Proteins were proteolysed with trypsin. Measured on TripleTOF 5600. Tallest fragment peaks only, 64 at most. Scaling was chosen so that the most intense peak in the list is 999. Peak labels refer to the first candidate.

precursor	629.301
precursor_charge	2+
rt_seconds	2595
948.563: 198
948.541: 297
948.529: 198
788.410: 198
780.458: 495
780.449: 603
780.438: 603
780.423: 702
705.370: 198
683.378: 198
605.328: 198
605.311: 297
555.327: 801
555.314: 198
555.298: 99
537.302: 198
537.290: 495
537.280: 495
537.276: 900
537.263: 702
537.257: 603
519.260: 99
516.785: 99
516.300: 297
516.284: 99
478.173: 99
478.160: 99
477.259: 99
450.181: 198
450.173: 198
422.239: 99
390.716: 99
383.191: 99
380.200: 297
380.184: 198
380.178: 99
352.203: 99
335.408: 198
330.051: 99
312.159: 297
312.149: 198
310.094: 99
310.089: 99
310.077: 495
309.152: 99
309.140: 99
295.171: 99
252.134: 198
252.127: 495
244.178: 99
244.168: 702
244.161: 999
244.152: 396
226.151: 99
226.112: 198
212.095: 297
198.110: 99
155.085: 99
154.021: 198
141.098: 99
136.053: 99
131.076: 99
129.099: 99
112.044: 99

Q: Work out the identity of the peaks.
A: y2 at 244.17 | y5 at 555.31 | y7 at 683.38 | y8 at 780.42 | y8^2 at 390.72 | y10 at 948.53 | b3 at 310.08 | b5 at 478.17 | y5-H2O at 537.30 | y11-H3PO4^2 at 516.28 | b4-H3PO4 at 309.15 | b5-H3PO4 at 380.20 | b8-H3PO4 at 605.31 | a5 at 450.17 | int. PVD at 312.16 | int. APVD at 383.19 | int. PGAPV at 422.24 | y11-H3PO4^2 isotope at 516.79

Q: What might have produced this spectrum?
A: GAT[Phospho]PAPGAPVDPK
Conf.: 99%
Other possibilities: none in contention

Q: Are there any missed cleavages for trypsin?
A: No.